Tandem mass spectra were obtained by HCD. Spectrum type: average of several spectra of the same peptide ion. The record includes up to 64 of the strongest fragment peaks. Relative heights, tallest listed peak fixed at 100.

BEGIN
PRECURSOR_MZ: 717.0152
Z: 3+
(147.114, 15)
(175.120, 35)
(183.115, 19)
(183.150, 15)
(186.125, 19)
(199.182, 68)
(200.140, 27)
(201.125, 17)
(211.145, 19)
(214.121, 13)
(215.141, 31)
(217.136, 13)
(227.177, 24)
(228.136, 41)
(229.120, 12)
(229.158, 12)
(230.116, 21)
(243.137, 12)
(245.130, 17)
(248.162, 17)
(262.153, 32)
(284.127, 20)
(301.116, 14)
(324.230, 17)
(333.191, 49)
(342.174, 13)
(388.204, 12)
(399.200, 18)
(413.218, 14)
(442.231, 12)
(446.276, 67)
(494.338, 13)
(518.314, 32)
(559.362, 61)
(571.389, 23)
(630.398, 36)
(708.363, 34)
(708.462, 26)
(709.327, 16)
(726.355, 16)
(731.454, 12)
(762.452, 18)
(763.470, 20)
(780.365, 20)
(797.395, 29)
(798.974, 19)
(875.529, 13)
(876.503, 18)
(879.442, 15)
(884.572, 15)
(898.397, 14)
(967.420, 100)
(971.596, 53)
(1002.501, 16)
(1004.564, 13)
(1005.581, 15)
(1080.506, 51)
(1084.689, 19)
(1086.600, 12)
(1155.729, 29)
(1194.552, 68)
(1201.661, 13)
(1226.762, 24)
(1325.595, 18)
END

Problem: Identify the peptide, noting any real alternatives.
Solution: INNAGAANAMNLC[Carbamidomethyl]CTALLASR
Confidence: 99%

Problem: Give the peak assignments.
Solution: 175.120 = y(1); 262.153 = y(2); 333.191 = y(3); 446.276 = y(4); 559.362 = y(5); 630.398 = y(6); 731.454 = y(7); 228.136 = b(2); 413.218 = b(4); 726.355 = b(8); 797.395 = b(9); 709.327 = b(8)-17; 780.365 = b(9)-17; 200.140 = a(2)

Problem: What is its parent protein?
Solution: Glycerol-3-phosphate acyltransferase (plsB, P0A7A7), residues 516 to 536.

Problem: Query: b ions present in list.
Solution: b2, b4, b8 and b9.

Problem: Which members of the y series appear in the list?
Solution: y1, y2, y3, y4, y5, y6 and y7.